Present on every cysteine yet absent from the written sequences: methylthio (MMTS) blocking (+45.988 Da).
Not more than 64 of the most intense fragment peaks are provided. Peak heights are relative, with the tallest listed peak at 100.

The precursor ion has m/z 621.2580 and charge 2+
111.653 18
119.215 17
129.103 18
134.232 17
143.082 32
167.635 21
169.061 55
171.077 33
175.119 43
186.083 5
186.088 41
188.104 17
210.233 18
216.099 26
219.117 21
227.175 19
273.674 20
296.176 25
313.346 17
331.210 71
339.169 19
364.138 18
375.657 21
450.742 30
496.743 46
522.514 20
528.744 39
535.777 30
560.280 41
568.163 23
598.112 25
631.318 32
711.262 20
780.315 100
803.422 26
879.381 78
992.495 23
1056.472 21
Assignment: NTM(ox)VCAGGDGVR
Confidence: very high
Formula: C46H80N16O18S3; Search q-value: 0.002; From protein: Chymotrypsin-like elastase family member 1 (Cela1, Q91X79); Neutral mass: 1240.501 Da; Residues whose order the peaks leave open: N1-T2, G7-D9, G10-V11
Assignments: 175.119: y1; 186.088: internal AGG; 188.104: a2; 216.099: b2; 331.210: y3; 560.280: y6; 631.318: y7; 780.315: y8; 879.381: y9

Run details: In terms of species, the sample is from Mus musculus. Sample conditions: strain: C57BL/6; material: pancreas; health: normal; extract: extracellular matrix proteins. The digest was prepared with trypsin. MS/MS acquired on Q Exactive HF-X.